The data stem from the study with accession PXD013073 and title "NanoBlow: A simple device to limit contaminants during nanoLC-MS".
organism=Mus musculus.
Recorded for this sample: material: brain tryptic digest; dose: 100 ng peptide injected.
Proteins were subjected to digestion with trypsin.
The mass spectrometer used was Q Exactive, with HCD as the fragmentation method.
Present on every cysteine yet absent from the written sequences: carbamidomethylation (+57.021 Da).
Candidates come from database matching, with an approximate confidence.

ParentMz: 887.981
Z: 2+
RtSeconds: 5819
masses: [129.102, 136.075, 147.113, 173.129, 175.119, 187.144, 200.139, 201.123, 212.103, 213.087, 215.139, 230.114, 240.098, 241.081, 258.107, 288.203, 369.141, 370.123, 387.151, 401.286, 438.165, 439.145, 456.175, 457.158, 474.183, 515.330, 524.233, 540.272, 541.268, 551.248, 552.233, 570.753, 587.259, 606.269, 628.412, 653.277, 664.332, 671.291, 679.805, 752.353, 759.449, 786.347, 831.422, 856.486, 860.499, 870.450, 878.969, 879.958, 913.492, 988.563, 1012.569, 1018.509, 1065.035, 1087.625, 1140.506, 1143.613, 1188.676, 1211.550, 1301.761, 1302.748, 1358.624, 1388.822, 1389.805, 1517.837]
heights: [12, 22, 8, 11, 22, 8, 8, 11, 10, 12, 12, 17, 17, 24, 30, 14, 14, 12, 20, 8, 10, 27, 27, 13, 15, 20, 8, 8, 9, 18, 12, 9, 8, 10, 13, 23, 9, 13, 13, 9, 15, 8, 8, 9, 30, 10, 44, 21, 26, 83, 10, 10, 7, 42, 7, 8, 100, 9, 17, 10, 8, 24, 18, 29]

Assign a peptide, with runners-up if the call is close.
QEESITVQTMINILR (0.99)

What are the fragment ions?
175.12 (y1), 288.20 (y2), 401.29 (y3), 515.33 (y4), 628.41 (y5), 759.45 (y6), 860.50 (y7), 988.56 (y8), 1087.63 (y9), 1188.68 (y10), 1301.76 (y11), 1517.84 (y13), 258.11 (b2), 387.15 (b3), 474.18 (b4), 587.26 (b5), 240.10 (b2-H2O), 241.08 (b2-NH3), 369.14 (b3-H2O), 370.12 (b3-NH3), 456.18 (b4-H2O), 457.16 (b4-NH3), 671.29 (b6-NH3), 230.11 (a2), 878.97 (precursor-H2O^2), 173.13 (int(SI-CO)), 187.14 (int(IT-CO)), 201.12 (int(SI)), 215.14 (int(IT))

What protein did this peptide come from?
Secernin-1 (Scrn1, Q9CZC8), residues 245 to 259.

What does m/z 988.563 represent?
The annotation at m/z 988.563 is y8, which stands for the last 8 residues (QTMINILR), charge 1+.

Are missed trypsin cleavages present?
No.